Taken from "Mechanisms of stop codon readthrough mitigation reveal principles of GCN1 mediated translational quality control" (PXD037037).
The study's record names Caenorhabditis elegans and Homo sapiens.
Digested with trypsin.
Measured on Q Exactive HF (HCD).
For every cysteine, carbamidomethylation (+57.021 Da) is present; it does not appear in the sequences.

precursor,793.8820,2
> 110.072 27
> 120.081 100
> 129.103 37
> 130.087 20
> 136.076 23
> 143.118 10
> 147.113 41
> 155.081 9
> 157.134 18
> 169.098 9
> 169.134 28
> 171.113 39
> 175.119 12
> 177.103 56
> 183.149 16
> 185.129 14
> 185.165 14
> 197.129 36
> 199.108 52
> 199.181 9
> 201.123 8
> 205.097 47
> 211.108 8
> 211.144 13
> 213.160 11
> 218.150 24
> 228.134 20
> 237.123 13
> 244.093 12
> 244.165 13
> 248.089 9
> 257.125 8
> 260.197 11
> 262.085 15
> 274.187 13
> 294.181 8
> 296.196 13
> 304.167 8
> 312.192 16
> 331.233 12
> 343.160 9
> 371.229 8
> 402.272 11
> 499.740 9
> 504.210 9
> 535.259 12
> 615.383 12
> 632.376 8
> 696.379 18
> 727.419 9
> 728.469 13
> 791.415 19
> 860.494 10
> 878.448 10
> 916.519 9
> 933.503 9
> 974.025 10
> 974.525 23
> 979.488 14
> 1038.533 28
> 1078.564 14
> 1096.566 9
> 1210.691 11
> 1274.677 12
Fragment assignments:
120.081 → F immonium
129.103 → y1-18
130.087 → y1-17
147.113 → y1
201.123 → y2-17
218.150 → y2
331.233 → y3
343.160 → int. NDI
402.272 → y4
632.376 → y6-64
696.379 → y6
860.494 → y8-64
1038.533 → y9
Likeliest peptide: TSM(+15.99)NVNDIFM(+15.99)AIAK [fairly high]
Chemical formula: C67H111N17O23S2 | Explained intensity: 28% | Bond coverage: 6 of 13 | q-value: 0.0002 | Organism: Caenorhabditis elegans | Observed mass: 1585.749 Da | Stretches of unproven order: T1-V5, N6-I8, F9-M10